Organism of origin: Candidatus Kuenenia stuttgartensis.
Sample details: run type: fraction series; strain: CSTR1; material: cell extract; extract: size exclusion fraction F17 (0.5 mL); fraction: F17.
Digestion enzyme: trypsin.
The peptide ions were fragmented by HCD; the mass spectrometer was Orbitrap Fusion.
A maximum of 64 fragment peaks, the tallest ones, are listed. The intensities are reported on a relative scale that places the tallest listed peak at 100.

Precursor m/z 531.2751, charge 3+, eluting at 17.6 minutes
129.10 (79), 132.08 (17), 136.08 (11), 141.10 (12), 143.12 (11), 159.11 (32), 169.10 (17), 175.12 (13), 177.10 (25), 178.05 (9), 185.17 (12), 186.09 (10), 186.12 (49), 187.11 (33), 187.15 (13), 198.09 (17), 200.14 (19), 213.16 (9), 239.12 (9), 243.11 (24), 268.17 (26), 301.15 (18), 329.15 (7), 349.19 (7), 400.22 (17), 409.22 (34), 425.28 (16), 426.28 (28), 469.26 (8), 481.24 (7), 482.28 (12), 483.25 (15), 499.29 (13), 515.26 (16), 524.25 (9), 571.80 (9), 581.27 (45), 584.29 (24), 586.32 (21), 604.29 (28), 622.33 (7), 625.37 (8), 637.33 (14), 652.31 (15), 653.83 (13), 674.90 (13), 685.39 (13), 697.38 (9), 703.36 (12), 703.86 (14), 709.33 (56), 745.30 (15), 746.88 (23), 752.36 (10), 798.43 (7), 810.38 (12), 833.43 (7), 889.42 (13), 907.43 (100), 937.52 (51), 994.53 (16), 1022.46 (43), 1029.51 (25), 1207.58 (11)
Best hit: VSVVK(cam)DPTGAGDAYR, probability 80%; else VSVVKD(cam)PTGAGDAYR, probability 10%
Species: Kuenenia stuttgartiensis; Measured neutral mass: 1590.803 Da
Annotated peaks (first sequence): 136.08: imm(Y); 159.11: a2; 169.10: b2-H2O; 175.12: y1; 186.09: int. GAG; 187.11: b2; 268.17: b3-H2O; 301.15: int. K(cam)D; 400.22: int. VK(cam)D; 409.22: y3; 499.29: int. VVK(cam)D; 524.25: y4; 581.27: y5; 604.29: y11(2+); 652.31: y6; 653.83: y12(2+); 685.39: b6; 703.36: y13(2+); 703.86: y13(2+) isotope; 709.33: y7; 746.88: y14(2+); 810.38: y8; 889.42: y9-H2O; 907.43: y9; 994.53: b10-NH3; 1022.46: y10; 1207.58: y11